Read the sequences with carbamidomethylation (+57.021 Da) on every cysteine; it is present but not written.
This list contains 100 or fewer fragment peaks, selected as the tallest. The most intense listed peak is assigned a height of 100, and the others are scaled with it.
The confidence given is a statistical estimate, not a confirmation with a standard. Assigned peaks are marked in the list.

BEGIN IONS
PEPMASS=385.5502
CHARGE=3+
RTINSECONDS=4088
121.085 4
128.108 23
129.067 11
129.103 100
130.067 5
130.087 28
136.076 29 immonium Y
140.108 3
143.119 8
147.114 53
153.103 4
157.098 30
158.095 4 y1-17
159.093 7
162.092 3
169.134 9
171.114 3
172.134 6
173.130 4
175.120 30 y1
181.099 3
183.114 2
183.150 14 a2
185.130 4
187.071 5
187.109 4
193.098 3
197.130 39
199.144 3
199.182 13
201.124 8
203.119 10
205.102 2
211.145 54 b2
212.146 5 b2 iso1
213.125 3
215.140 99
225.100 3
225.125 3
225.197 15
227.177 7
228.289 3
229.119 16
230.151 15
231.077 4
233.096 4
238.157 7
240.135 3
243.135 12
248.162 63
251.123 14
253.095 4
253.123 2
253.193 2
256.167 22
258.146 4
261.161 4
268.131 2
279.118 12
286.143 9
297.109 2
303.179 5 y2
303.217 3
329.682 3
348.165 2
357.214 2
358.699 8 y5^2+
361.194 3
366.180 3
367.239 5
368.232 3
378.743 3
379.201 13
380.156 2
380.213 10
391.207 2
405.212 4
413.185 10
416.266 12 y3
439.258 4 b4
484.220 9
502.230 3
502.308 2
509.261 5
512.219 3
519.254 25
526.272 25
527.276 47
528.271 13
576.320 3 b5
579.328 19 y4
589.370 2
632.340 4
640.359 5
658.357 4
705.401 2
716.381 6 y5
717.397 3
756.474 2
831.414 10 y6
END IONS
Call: PLLDHYLQR, probability 99%
Mods: none
Chemical formula: C53H83N15O14
Monoisotopic mass: 1153.6244 Da
Mass error: +3.8 ppm
Explained intensity: 17%
Backbone bonds with an ion: 7 of 8
Protein: Ecdysteroid 22-phosphate (eck, Q0PCR8)
Protein positions: 292-300
Order taken from the database: P1-L2

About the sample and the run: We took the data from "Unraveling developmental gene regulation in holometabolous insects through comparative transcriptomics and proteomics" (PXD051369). The sample material stems from Bombyx mori. Digestion enzyme: trypsin. Instrument: Orbitrap Exploris 480 (fragmentation by HCD).